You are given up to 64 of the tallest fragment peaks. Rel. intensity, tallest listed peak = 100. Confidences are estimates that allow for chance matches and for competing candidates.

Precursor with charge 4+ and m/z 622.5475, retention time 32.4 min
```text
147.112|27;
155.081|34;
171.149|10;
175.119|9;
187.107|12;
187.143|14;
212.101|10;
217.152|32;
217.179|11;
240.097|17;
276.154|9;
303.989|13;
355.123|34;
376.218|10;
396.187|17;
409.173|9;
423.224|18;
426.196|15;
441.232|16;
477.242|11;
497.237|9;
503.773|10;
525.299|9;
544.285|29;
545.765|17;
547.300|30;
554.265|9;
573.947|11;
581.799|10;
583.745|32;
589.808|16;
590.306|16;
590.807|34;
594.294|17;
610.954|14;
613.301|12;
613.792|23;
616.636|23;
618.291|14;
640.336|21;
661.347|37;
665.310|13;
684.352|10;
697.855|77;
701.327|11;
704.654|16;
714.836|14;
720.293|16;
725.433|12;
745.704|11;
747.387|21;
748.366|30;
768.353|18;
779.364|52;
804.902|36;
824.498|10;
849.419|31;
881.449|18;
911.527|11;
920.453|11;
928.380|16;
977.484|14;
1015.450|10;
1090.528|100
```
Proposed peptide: VVGRLEAVSHASDTHC[Carbamidomethyl]GYGDSAAK
Chance of being right: 90%
Modifications: carbamidomethylation on C16 | Explained intensity: 20% | Protein match: Adenylyl cyclase-associated protein 1 (CAP1, Q3SYV4) | Species: Bos taurus
Labelled peaks: y1 (147.112), a2 (171.149), y4 (376.218), b13(3+) (441.232), b16(3+) (573.947), y11(2+) (583.745), parent-NH3(4+) (618.291), b13(2+) (661.347), b20(3+) (704.654), y14(2+) (720.293), b7 (725.433), y8 (768.353), b8 (824.498), b9 (911.527), y9 (928.380)

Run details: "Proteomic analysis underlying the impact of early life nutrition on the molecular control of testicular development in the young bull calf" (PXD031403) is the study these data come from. Taxonomy: Bos taurus. Sample details: material: testes parenchyma. Digest: trypsin. Mass spectrometer Q Exactive, fragmentation HCD.